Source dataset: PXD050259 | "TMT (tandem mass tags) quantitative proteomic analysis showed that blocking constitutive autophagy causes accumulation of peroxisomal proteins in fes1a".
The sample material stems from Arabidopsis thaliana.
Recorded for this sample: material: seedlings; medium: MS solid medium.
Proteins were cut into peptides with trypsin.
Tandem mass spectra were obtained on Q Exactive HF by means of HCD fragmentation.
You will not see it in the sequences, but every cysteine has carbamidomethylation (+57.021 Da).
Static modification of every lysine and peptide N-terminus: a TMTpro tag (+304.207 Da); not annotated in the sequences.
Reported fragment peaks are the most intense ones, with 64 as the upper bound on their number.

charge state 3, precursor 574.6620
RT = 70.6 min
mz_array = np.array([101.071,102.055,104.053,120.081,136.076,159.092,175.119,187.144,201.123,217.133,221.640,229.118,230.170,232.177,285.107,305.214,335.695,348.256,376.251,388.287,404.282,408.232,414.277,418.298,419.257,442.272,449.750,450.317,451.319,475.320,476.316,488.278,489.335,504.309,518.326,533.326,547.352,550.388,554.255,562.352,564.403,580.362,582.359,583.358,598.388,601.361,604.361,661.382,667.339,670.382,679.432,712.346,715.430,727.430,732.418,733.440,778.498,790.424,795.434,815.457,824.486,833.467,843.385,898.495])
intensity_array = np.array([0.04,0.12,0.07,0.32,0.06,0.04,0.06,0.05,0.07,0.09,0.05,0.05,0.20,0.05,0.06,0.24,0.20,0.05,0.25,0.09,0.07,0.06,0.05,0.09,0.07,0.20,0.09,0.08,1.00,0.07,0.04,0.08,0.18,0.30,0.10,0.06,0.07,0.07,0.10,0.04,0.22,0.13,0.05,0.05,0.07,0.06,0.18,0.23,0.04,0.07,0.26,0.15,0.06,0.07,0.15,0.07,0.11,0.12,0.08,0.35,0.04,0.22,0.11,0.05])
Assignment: HIDLDPFEK
Posterior probability: 0.99
Error: -0.2 ppm | Intensity explained: 34%
Fragment matches: immonium E at 102.055, immonium F at 120.081, b1^2 at 221.640, cleaved tag at 305.214, b3^2 at 335.695, a1 at 414.277, b1 at 442.272, b5^2 at 449.750, y1 at 451.319, y2-H2O at 562.352, y2 at 580.362, b3 at 670.382, y3 at 727.430, y4 at 824.486, b5 at 898.495